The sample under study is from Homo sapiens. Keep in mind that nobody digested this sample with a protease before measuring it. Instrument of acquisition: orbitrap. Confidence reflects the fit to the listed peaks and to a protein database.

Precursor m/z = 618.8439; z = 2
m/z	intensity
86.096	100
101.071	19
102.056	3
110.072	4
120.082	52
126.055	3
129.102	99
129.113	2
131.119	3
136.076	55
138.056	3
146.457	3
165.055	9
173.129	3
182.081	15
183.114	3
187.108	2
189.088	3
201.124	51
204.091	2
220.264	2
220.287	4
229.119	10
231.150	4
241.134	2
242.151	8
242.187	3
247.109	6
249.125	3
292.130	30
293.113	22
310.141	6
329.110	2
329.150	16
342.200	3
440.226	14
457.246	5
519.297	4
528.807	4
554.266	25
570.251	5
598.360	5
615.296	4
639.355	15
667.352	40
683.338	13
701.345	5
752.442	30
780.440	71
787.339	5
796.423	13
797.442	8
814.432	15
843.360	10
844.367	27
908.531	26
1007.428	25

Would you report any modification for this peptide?
No, none to report.

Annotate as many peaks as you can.
y1: 182.081
y2: 329.150
y3: 457.246
b4: 440.226
b5: 554.266
b6: 667.352
b7: 780.440
b8: 908.531
b9-H2O^2: 519.297
a1: 129.113
a6: 639.355
a7: 752.442
internal IK: 242.187
imm. L/I: 86.096
imm. F: 120.082
imm. Y: 136.076

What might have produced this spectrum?
RAPDNIIKFY - near certain

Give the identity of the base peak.
Peak at m/z 86.096, assigned imm. L/I: the immonium ion of leucine or isoleucine.

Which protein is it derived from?
GON-4-like protein (GON4L, Q3T8J9), residues 875 to 884; the same sequence is also encoded elsewhere (other genes: 1).